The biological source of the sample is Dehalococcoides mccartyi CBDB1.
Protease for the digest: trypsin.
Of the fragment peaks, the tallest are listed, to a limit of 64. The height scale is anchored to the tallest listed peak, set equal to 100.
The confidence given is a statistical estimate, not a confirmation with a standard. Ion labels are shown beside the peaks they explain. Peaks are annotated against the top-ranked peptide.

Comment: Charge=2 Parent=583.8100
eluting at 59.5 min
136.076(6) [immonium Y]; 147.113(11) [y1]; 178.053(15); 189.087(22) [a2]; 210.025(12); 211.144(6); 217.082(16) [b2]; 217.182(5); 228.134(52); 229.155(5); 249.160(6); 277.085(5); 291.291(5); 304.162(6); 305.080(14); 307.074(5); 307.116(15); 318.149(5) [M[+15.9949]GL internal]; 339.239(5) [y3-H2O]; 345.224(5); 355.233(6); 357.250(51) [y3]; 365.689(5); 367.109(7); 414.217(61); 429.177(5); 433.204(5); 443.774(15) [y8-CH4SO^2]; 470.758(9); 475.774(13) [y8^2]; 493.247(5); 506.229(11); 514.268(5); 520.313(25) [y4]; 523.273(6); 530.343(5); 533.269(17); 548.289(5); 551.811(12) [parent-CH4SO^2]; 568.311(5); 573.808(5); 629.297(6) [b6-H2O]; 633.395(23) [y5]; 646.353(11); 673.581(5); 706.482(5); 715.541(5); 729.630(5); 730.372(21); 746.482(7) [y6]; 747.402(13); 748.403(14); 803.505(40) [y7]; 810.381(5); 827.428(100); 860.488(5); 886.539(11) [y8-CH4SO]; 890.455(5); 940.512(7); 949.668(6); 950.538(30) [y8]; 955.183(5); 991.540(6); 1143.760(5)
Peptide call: SEM[+15.9949]GLLYPIK
Reliability: 0.99
PTMs: oxidation on M3
Chemical formula: C53H87N11O16S
Theoretical neutral mass: 1165.6053 Da
Share of listed intensity explained: 36%
Species: Dehalococcoides mccartyi
Stretches of unproven order: S1-E2, P8-I9
Further peaks fit a co-eluting peptide: LNIPPLSEER (2+), giving 228.134 b2, 304.162 y2, 433.204 y3, 730.372 y6, 827.428 y7, 940.512 y8